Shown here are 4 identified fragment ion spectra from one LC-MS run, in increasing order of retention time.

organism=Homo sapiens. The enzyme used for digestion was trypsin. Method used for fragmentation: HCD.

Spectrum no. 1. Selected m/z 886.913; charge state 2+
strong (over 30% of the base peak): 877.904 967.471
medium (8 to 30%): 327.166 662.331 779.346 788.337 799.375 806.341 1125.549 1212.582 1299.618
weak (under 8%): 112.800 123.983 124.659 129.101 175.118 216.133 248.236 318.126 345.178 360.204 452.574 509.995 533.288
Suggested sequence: SKEESSGTPAHQ[Deamidated]MNLR
Assignment confidence: 95%
Competing matches: none
Modified residues: deamidation on Q12; Molecular formula: C71H117N23O28S; Bond coverage: 10 of 15
Marked peaks: 967.471 y8; 877.904 p-H2O²⁺; 1299.618 y12; 1212.582 y11; 1125.549 y10; 779.346 y14²⁺; 662.331 y5; 788.337 b8-H2O; 806.341 b8; 327.166 b3-H2O; 799.375 y6; 533.288 y4; 345.178 b3; 216.133 b2; 175.118 y1

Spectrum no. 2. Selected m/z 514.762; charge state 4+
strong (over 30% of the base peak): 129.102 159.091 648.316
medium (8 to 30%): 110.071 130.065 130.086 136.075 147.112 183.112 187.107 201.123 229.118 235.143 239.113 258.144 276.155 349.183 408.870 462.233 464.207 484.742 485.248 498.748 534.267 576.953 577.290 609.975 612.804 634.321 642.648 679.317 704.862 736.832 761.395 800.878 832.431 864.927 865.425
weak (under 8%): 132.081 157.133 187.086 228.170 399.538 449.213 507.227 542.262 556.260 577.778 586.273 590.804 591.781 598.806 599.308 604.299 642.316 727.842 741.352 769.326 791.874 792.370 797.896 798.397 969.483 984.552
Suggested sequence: LDVKKDWSDHALWWEK
Assignment confidence: 99%
Competing matches: none
Modified residues: none; Molecular formula: C97H138N24O26; Bond coverage: 13 of 15
Marked peaks: 648.316 y4; 129.102 y1-H2O; 159.091 imm W; 609.975 y14³⁺; 761.395 y5; 462.233 y3; 147.112 y1; 800.878 y12²⁺; 612.804 b10²⁺; 229.118 b2; 130.086 y1-NH3; 832.431 y6; 201.123 a2; 276.155 y2; 110.071 imm H; 485.248 y7²⁺; 258.144 y2-H2O; 576.953 y13³⁺; 679.317 y10²⁺; 736.832 y11²⁺; 865.425 y13²⁺ 13C; 408.870 b10³⁺; 704.862 b12²⁺; 864.927 y13²⁺; 792.370 y12-NH3²⁺; 798.397 b13²⁺ 13C; 791.874 y12-H2O²⁺; 586.273 y9²⁺; 797.896 b13²⁺; 969.483 y7; 228.170 int(VK)

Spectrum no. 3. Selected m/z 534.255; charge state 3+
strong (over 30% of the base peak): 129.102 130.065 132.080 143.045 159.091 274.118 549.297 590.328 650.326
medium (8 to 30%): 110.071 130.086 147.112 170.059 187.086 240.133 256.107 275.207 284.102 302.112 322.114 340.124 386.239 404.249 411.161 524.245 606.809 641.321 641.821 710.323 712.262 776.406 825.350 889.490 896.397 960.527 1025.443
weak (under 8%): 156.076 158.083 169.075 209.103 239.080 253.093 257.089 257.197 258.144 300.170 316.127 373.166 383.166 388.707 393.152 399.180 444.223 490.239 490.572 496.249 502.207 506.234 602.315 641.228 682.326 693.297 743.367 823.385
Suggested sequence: DWSDHALWWEKK
Assignment confidence: 99%
Competing matches: none
Modified residues: none; Molecular formula: C76H101N19O20; Bond coverage: 11 of 11
Marked peaks: 274.118 a2; 650.326 y10²⁺; 159.091 imm W; 129.102 y1-H2O; 590.328 y4; 549.297 y8²⁺; 275.207 y2; 776.406 y5; 411.161 int(SDHA); 340.124 int(SDH); 960.527 y7; 284.102 b2-H2O; 889.490 y6; 302.112 b2; 147.112 y1; 110.071 imm H; 322.114 int(SDH-H2O); 641.821 y10-H2O²⁺ 13C; 240.133 int(EK-H2O); 641.321 y10-H2O²⁺; 404.249 y3; 825.350 b7; 386.239 y3-H2O; 130.086 y1-NH3; 712.262 b6; 606.809 y9²⁺; 209.103 int(HA); 257.197 y2-H2O; 316.127 int(WE); 253.093 int(DH); 743.367 y11²⁺; 373.166 int(WW); 502.207 int(WWE); 444.223 int(WEK); 641.228 b5; 258.144 int(EK); 388.707 y5²⁺; 300.170 int(LW)

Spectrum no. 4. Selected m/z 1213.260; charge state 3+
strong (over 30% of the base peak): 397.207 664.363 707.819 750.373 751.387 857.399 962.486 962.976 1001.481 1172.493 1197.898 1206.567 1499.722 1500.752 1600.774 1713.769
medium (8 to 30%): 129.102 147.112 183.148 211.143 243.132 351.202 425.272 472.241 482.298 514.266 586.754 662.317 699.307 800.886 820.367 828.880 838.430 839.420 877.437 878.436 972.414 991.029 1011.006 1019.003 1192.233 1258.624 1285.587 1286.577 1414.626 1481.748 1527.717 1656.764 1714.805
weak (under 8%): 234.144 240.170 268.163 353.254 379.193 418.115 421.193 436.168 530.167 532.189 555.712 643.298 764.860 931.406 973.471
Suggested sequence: [Acetyl]-KLDDQSEDEALELEGPLITPGSGSIYSSPGLYSK
Assignment confidence: 85%
Competing matches: none
Modified residues: acetylation on the N-terminus; Molecular formula: C159H249N37O60; Bond coverage: 13 of 33
Marked peaks: 1499.722 y15; 664.363 y6; 1600.774 y16; 750.373 y15²⁺; 397.207 y3; 1001.481 y9; 751.387 y7; 129.102 y1-H2O; 800.886 y16²⁺; 838.430 y8; 183.148 int(PL-CO); 1527.717 b29-NH3²⁺; 699.307 b12-H2O²⁺; 1258.624 y12; 211.143 int(PL); 1286.577 b11; 1481.748 y15-H2O; 820.367 b14-H2O²⁺; 243.132 int(LE); 425.272 int(PLIT); 991.029 y20²⁺; 147.112 y1; 268.163 int(GPL); 764.860 b13²⁺; 234.144 y2; 379.193 y3-H2O